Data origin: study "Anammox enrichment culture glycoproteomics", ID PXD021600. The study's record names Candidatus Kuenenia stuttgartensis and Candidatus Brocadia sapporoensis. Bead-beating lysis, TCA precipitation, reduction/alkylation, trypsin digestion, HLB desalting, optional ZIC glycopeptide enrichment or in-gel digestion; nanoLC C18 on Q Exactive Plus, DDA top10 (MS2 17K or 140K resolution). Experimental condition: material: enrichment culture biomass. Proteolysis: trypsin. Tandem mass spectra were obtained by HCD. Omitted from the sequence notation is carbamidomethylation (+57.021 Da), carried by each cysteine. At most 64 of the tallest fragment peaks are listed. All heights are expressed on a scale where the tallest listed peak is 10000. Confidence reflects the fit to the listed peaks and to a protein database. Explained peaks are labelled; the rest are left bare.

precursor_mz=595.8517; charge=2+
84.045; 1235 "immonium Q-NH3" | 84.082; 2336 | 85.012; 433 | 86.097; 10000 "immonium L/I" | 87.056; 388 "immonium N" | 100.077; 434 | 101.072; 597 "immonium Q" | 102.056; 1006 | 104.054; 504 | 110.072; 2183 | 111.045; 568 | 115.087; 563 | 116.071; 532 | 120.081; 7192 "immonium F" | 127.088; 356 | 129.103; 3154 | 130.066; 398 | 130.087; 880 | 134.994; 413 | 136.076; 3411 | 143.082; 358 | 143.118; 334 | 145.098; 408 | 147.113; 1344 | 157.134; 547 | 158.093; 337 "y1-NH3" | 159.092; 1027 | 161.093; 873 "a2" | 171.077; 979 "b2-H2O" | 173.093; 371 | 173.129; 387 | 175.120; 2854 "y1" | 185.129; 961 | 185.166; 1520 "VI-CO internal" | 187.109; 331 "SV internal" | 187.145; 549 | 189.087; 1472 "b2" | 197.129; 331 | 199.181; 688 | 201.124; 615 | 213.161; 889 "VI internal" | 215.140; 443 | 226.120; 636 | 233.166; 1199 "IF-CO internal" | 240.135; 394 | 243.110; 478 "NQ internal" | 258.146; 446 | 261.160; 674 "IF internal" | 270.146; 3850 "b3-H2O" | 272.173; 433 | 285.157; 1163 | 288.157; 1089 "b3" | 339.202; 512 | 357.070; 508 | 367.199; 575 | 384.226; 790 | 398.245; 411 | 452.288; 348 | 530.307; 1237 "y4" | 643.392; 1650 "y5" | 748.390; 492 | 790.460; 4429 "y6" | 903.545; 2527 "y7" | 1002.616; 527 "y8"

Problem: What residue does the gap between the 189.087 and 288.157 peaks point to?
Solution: The difference is 99.070, which corresponds to valine (V), residue mass 99.068.

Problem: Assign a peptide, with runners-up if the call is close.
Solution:
* TSVIFINQIR	secure, 99%

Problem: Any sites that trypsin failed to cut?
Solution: None present.

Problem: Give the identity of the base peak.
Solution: Assignment for m/z 86.097: immonium L/I, i.e. the immonium ion of leucine or isoleucine.

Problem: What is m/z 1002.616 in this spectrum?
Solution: The peak at m/z 1002.616 is the ion y8, which here means the last 8 residues (VIFINQIR), charge 1+.